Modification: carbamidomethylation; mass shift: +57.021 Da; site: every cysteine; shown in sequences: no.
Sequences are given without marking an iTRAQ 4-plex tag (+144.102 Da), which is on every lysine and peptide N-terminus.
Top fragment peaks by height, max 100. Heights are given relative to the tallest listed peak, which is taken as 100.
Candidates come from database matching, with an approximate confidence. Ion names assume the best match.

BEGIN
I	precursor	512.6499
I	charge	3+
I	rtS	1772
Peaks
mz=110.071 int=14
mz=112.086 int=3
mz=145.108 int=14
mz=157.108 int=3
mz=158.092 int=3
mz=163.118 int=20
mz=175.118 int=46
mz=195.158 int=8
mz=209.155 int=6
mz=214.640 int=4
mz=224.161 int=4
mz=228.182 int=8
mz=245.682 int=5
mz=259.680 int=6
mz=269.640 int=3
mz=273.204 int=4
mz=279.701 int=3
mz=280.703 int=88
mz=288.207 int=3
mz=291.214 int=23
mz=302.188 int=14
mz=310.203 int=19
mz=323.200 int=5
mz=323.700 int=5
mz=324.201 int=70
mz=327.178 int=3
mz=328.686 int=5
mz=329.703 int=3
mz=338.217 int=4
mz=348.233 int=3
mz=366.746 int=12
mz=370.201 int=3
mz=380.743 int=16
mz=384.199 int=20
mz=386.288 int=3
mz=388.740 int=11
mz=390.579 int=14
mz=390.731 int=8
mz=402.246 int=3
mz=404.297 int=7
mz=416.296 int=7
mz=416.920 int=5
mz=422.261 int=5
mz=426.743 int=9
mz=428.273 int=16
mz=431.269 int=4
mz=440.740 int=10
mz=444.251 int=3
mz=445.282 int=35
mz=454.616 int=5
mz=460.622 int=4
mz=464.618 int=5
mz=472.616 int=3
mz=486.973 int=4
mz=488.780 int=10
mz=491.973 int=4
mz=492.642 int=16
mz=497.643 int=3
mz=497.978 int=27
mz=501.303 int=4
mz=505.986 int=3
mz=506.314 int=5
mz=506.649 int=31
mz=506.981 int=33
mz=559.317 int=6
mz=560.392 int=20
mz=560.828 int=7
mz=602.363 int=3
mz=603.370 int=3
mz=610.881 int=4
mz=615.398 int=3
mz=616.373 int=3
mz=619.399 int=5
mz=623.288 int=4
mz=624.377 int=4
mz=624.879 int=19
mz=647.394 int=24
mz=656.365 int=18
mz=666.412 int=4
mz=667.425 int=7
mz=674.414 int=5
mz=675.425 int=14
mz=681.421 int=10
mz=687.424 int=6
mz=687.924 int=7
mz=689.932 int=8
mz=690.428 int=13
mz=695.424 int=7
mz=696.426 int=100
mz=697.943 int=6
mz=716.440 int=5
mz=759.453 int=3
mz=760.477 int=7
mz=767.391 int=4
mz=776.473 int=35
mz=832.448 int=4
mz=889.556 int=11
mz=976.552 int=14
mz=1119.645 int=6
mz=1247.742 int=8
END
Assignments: 175.12 [y1+]; 280.70 [y3++]; 675.43 [y4+]; 338.22 [y4++]; 776.47 [y5+]; 388.74 [y5++]; 889.56 [y6+]; 445.28 [y6++]; 1119.65 [y8+]; 209.16 [b1++]; 259.68 [b2++]; 647.39 [b3+]; 324.20 [b3++]; 760.48 [b4+]; 380.74 [b4++]; 431.27 [b5++]; 976.55 [b6+]; 488.78 [b6++]; 624.88 [b7++]; 681.42 [b8++]; 157.11 [y1-H2O+]; 158.09 [y1-NH3+]; 329.70 [y4-NH3++]; 759.45 [y5-NH3+]; 422.26 [b5-H2O++]; 619.40 [a3+]; 506.65 [precursor-H2O+++]; 506.98 [precursor-NH3+++]; 386.29 [KL internal]; 602.36 [ITDK internal]; 112.09 [imm(R-NH3)]; 145.11 [intact tag]
Top hit: KTEITDKLR
Estimated probability: 99%
Other contenders: none
PTMs: only the fixed ones
Precursor mass error: -8.4 ppm
Matched intensity: 47%
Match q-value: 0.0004
From protein: RuvB-like 1 (RUVBL1, Q9Y265)
Taxon: Homo sapiens
Residues whose order the peaks leave open: none

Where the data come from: Species sampled: Homo sapiens. Sample conditions: strain: HCT116; material: cells; health: colorectal cancer; itraq mix: metastatic clone (116, 117) vs non-metastatic parent clone (114, 115). Proteolytic enzyme: trypsin. The instrument in this experiment was LTQ Orbitrap Velos.